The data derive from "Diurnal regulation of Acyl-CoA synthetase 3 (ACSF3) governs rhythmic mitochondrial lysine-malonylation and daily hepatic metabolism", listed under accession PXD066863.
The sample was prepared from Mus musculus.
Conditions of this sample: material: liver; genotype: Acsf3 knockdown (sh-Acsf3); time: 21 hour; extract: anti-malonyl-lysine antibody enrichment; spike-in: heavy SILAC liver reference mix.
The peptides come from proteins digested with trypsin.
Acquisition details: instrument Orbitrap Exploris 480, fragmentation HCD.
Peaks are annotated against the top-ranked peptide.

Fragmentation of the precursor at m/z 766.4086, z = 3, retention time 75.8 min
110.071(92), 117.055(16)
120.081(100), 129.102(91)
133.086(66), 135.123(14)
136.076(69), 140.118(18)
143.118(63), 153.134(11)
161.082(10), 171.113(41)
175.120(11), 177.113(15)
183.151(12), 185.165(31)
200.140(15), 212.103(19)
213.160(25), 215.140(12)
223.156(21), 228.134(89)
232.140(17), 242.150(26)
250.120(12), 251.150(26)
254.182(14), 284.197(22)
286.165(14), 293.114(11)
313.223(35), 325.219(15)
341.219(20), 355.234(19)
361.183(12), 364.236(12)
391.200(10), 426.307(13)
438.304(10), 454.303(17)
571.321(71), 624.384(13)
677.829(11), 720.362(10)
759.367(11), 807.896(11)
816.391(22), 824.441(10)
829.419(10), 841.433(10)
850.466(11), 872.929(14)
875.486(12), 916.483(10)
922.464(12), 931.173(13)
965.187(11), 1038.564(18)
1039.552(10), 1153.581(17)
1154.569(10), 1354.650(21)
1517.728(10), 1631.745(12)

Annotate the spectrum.
153.134 y1 +K[+6.0201]; 254.182 y2 +T; 325.219 y3 +A; 438.304 y4 +L; 624.384 y5 +W; 875.486 y7 +NH; 1038.564 y8 +Y; 1153.581 y9 +D; 1354.650 y11 +SN; 677.829 y11^2; 1517.728 y12 +Y; 759.367 y12^2; 1631.745 y13 +N; 816.391 y13^2; 872.929 y14^2 +L; 922.464 y15^2 +V; 171.113 b2 +VA; 228.134 b3 +G; 341.219 b4 +L; 454.303 b5 +L; 135.123 y1-H2O; 143.118 a2; 200.140 a3; 313.223 a4; 426.307 a5; 185.165 LV-CO internal; 213.160 LV internal; 242.150 AGL internal; 284.197 GLL internal; 355.234 AGLL internal; 391.200 LNY internal; 110.071 Imm-H; 136.076 Imm-Y

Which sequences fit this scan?
VAGLLVLNYSNDYNHWLATK[+6.0201]
Reliability: firm
Alternative assignments: none close